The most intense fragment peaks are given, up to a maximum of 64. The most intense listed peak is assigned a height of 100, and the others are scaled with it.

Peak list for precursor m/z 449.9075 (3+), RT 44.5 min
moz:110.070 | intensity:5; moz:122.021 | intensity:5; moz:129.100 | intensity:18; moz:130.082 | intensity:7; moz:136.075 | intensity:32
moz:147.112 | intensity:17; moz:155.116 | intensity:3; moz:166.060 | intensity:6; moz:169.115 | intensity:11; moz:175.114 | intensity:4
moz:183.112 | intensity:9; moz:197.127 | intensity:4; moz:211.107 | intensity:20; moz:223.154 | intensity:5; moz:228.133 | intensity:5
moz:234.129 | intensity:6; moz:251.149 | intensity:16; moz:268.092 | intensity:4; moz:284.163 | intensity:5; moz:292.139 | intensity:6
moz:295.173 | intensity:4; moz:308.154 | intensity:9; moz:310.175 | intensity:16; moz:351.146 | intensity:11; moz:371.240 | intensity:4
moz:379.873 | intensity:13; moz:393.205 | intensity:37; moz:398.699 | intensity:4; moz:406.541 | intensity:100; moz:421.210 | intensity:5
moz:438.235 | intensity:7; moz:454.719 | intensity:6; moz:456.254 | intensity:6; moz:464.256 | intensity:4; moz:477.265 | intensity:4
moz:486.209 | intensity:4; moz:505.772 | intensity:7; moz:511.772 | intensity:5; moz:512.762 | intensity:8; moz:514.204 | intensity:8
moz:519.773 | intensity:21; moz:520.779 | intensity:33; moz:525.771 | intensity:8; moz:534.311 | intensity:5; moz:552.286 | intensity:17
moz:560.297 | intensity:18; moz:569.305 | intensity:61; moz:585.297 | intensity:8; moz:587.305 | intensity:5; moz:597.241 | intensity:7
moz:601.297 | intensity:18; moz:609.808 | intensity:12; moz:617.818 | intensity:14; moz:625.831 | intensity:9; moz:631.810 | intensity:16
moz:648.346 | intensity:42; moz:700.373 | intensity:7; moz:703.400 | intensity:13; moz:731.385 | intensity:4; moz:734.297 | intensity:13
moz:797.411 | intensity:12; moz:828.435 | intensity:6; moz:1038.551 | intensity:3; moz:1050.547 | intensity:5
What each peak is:
147.112  y1+
310.175  y2+
438.235  y3+
601.297  y4+
700.373  y5+
797.411  y6+
477.265  y7++
520.779  y8++
569.305  y9++
379.873  y9+++
617.818  y10++
211.107  b2+
648.346  b6+
1038.551  b9+
519.773  b9++
129.100  y1-H2O+
421.210  y3-NH3+
511.772  y8-H2O++
560.297  y9-H2O++
183.112  a2+
197.127  internal-PV
136.075  Y immonium
Sequence: LN(-17.03)PSRPVYQYK (75%); alternatively none of these (25%)
Observed mass: 1346.701 Da

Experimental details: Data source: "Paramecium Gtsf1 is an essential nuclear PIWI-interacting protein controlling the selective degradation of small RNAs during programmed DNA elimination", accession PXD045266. This sample is of Paramecium triaurelia origin. Conditions of this sample: strain: 51; material: whole cells; time: about 1.5 h before onset of autogamy; extract: anti-FLAG immunoprecipitation. The protein sample was treated with trypsin for digestion. Mass spectrometer used: LTQ Orbitrap Elite.